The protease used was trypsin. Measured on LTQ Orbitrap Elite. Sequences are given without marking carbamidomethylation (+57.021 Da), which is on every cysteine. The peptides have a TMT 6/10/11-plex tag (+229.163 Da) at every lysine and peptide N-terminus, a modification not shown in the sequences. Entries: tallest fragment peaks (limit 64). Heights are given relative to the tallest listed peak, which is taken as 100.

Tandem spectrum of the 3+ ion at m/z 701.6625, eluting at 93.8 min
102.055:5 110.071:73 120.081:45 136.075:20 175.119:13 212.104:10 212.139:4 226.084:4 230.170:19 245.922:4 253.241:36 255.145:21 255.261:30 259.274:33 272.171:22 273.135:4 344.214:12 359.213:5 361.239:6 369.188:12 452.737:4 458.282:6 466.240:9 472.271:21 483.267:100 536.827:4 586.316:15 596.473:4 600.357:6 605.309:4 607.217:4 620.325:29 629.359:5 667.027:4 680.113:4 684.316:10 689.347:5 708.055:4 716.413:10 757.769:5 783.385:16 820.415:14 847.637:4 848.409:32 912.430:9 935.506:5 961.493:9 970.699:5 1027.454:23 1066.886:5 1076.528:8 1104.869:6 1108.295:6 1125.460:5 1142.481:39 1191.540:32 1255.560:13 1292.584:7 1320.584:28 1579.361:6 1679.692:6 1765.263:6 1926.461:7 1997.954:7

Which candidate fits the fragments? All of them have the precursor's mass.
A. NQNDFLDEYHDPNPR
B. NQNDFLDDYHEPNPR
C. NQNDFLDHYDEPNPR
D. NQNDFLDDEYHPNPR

Best fit: D

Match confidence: 0.99
Fragment assignments: y4 483.267; imm(H) 110.071; imm(F) 120.081; y9 1142.481; b5 848.409; b8 1191.540; y5 620.325; b9 1320.584; y8 1027.454; y2 272.171; y2-17 255.145; b2 472.271; imm(Y) 136.075; cleaved tag 230.170; y6 783.385; b3 586.316; a5 820.415; y1 175.119; y10 1255.560; b1 344.214; y3-17 369.188; internal PN 212.104; b4-17 684.316; y7 912.430; y4-17 466.240; b6 961.493; b7 1076.528; imm(E) 102.055; y9-17 1125.460